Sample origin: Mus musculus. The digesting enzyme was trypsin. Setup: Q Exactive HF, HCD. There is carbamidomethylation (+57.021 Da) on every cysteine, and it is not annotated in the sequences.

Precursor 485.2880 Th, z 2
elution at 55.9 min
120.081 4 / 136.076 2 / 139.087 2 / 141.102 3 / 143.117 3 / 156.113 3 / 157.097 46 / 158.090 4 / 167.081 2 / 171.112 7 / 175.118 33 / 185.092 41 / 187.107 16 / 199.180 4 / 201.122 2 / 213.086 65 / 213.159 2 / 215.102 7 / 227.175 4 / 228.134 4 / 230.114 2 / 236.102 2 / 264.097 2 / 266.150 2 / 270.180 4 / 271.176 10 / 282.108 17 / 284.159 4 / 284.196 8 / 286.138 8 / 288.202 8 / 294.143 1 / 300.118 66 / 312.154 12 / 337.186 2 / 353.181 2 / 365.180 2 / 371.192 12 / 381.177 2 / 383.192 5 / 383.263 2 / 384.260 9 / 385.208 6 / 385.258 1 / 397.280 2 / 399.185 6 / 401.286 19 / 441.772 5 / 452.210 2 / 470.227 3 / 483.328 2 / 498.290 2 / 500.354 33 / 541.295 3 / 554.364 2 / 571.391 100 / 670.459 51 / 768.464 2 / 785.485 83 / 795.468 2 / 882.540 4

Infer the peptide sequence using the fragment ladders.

Precursor (2+) at m/z 485.2880: neutral mass 968.561 Da.

The y ions, taken from the C-terminus, build up from water plus a proton (19.018):
y1 175.118: +156.100 = R
y2 288.202: +113.084 = L/I
y3 401.286: +113.084 = L/I
y4 500.354: +99.068 = V
y5 571.391: +71.037 = A
y6 670.459: +99.068 = V
y7 785.485: +115.026 = D
y8 882.540: +97.055 = P
Going from the last y ion to the whole peptide (MH+): 87.03 = S

b series (read from the N-terminus; start 1.007, a proton):
b2 185.092: +184.085 = a gap that fits P + S (order open)
b3 300.118: +115.026 = D
b4 399.185: +99.067 = V
b5 470.227: +71.042 = A

Assigned peptide SPDVAVLLR, theoretical mass 968.565 Da. Caveat: nothing in these steps tells L from I.

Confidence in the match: 0.99
Ion assignments: 571.391 y5, 785.485 y7, 300.118 b3, 213.086 internal PD, 670.459 y6, 157.097 a2, 185.092 b2, 500.354 y4, 175.118 y1, 401.286 y3, 282.108 b3-H2O, 187.107 internal DV-CO, 371.192 a4, 312.154 internal PDV, 271.176 y2-NH3, 384.260 y3-NH3, 288.202 y2, 286.138 internal DVA, 284.196 internal AVL, 215.102 internal DV, 171.112 internal VA, 399.185 b4, 385.208 internal DVAV, 441.772 y8++, 383.192 internal PDVA, 158.090 y1-NH3, 882.540 y8, 270.180 internal VAV, 199.180 internal LL-CO, 227.175 internal LL, 143.117 internal VA-CO, 470.227 b5, 483.328 y4-NH3, 213.159 internal VL, 167.081 b2-H2O, 768.464 y7-NH3, 397.280 internal AVLL, 452.210 b5-H2O, 381.177 b4-H2O, 383.263 internal VAVL, 554.364 y5-NH3